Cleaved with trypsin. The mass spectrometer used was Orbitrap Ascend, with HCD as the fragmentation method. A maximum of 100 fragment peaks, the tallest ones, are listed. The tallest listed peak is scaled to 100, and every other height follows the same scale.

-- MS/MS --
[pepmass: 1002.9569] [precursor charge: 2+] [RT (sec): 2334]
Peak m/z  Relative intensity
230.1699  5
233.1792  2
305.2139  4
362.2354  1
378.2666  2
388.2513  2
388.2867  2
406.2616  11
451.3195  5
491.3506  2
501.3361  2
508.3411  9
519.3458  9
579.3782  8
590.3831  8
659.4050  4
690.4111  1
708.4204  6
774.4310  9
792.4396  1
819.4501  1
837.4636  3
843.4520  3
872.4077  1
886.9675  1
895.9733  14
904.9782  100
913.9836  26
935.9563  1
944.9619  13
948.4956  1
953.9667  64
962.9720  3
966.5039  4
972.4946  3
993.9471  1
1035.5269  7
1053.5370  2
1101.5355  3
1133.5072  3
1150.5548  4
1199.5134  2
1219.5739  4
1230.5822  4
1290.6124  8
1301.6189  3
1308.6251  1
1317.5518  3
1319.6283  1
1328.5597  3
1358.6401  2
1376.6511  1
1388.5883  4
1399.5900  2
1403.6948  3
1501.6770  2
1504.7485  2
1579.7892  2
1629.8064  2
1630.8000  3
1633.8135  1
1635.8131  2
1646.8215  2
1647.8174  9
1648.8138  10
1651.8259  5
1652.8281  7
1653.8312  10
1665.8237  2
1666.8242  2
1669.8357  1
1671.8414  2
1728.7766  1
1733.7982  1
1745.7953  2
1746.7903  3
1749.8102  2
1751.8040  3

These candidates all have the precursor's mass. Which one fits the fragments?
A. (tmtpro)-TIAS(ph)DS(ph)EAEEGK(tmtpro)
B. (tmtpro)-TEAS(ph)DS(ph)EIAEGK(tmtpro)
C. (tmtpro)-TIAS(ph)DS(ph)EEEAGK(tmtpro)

C, peptide (tmtpro)-TIAS(ph)DS(ph)EEEAGK(tmtpro). The matched b and y ions number 9 for A, 5 for B and 11 for C.

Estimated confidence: 0.99
Peaks accounted for:
305.2139  intact tag
378.2666  a1
406.2616  b1
451.3195  y1
491.3506  a2
501.3361  b2-H2O
508.3411  y2
519.3458  b2
579.3782  y3
590.3831  b3
659.4050  b4-H3PO4
690.4111  y4-H2O
708.4204  y4
774.4310  b5-H3PO4
819.4501  y5-H2O
837.4636  y5
872.4077  b5
948.4956  y6-H2O
953.9667  parent-H3PO4 2+
966.5039  y6
993.9471  parent-H2O 2+
1035.5269  y7-H3PO4
1133.5072  y7
1150.5548  y8-H3PO4
1199.5134  b8-H3PO4
1317.5518  y9-H3PO4
1328.5597  b9-H3PO4
1388.5883  y10-H3PO4
1399.5900  b10-H3PO4
1501.6770  y11-H3PO4